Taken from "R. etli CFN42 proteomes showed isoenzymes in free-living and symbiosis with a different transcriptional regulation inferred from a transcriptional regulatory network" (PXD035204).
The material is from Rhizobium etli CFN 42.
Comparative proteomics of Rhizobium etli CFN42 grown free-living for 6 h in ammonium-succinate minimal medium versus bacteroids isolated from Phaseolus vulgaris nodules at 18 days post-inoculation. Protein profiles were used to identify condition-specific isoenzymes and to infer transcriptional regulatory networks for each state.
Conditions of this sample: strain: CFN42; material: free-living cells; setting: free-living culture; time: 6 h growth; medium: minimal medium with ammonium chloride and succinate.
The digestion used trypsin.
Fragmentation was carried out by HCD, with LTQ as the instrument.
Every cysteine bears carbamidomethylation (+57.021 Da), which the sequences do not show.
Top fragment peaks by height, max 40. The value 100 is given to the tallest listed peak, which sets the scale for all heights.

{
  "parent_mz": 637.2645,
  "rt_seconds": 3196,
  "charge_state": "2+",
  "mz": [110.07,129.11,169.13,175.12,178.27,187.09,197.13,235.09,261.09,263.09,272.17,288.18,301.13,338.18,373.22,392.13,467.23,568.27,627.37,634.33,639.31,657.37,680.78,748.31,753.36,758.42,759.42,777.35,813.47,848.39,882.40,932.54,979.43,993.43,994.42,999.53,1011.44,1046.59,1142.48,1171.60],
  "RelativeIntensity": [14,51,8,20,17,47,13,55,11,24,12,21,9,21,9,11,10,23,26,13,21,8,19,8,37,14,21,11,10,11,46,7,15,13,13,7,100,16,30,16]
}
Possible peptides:
1. MMEENATEYR | very high
Modifications: none
Chemical formula: C51H80N14O20S2
Monoisotopic mass: 1272.5115 Da
Precursor error: +2.3 ppm
Bond coverage: 9 of 9
Protein: histidine kinase (ntrY, Q2K8U9)
Observed mass: 1272.514 Da
Residues whose order the peaks leave open: none
Matched peaks: 175.12 y1+, 235.09 a2+, 261.09 internal-ME, 263.09 b2+, 338.18 y2+, 392.13 b3+, 467.23 y3+, 568.27 y4+, 639.31 y5+, 753.36 y6+, 882.40 y7+, 993.43 y8-H2O+, 994.42 y8-H2O+ isotope, 1011.44 y8+, 1142.48 y9+